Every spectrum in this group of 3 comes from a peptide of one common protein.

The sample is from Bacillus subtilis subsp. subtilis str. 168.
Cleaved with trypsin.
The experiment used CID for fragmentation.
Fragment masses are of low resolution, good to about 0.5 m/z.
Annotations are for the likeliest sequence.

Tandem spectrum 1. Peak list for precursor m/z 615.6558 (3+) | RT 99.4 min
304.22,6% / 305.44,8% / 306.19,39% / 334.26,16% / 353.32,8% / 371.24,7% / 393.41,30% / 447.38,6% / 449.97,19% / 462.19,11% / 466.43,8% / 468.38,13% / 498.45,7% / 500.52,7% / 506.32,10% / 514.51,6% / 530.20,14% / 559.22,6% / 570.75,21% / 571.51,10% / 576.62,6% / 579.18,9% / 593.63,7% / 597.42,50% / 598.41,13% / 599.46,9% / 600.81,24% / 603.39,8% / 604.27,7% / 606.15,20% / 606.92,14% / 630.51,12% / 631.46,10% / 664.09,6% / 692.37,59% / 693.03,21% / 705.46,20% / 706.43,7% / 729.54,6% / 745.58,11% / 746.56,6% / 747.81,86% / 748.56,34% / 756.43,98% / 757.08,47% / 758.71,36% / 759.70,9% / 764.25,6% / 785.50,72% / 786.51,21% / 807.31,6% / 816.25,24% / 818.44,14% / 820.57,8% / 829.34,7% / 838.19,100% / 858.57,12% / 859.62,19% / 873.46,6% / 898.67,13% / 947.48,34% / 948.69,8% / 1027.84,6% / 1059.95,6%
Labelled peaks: 306.19 a2; 334.26 b2; 393.41 y6(2+); 447.38 y3; 449.97 y7(2+); 462.19 b3 or y12(3+); 514.51 y8(2+); 664.09 y11(2+); 692.37 y12(2+); 705.46 b6; 706.43 b6+i; 756.43 y13(2+); 785.50 y6; 786.51 y6+i; 818.44 b7; 838.19 y14(2+); 898.67 y7; 947.48 b8
Putative peptide: (+57.02)-IYQGADLELPQIHYK
Chance of being right: 0.85

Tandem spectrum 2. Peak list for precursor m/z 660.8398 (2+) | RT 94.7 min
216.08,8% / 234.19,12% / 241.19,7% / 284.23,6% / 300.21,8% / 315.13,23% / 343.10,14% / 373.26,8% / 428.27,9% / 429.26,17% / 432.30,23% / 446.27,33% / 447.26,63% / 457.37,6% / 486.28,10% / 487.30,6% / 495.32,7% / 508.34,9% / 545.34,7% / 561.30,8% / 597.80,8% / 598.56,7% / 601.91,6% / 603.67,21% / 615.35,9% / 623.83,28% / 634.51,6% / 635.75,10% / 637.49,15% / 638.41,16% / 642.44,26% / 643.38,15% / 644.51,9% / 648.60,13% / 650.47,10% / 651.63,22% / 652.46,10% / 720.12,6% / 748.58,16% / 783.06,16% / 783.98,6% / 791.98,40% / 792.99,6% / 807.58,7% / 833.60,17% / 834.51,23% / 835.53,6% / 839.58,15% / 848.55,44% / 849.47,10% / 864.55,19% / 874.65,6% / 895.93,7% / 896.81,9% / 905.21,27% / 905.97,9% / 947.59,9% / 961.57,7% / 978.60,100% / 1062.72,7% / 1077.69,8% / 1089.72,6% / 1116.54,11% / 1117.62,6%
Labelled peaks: 216.08 a1; 315.13 a2; 343.10 b2; 429.26 a3; 457.37 b3; 486.28 a4; 508.34 y4; 637.49 y5; 807.58 y7; 864.55 y8; 961.57 y9-NH3; 978.60 y9; 1077.69 y10; 1089.72 b9
Putative peptide: (+57.02)-WVNGGIEYIGR
Chance of being right: 0.85

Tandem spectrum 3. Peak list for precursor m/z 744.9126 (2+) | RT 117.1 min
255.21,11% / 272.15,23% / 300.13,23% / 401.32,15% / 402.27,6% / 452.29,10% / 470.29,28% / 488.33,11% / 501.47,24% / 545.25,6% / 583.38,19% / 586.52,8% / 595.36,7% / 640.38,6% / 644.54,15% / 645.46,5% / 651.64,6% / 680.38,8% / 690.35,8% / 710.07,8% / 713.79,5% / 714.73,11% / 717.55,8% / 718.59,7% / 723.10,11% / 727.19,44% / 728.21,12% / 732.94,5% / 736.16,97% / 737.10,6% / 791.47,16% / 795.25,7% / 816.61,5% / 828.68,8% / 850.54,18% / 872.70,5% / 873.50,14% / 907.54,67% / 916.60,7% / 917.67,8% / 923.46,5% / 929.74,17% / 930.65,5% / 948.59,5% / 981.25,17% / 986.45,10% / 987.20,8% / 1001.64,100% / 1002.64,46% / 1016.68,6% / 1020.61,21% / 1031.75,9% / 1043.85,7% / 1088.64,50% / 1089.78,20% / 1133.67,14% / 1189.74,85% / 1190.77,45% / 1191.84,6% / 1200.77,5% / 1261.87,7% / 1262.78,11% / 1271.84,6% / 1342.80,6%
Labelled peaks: 272.15 a2 or y3-NH3; 300.13 b2; 401.32 b3; 470.29 b4-H2O; 488.33 b4; 501.47 y9(2+); 586.52 y11-H2O(2+); 595.36 y11(2+); 644.54 y6; 645.46 y6+i; 680.38 b6-H2O; 736.16 p-H2O(2+); 791.47 y7; 1001.64 y9; 1002.64 y9+i; 1088.64 y10; 1089.78 y10+i; 1189.74 y11; 1190.77 y11+i; 1200.77 b10; 1271.84 b11; 1342.80 b12
Putative peptide: WLTSPLFNQLAAK
Chance of being right: 0.99

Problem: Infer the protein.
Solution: Surfactin synthase subunit 2 (srfAB, Q04747).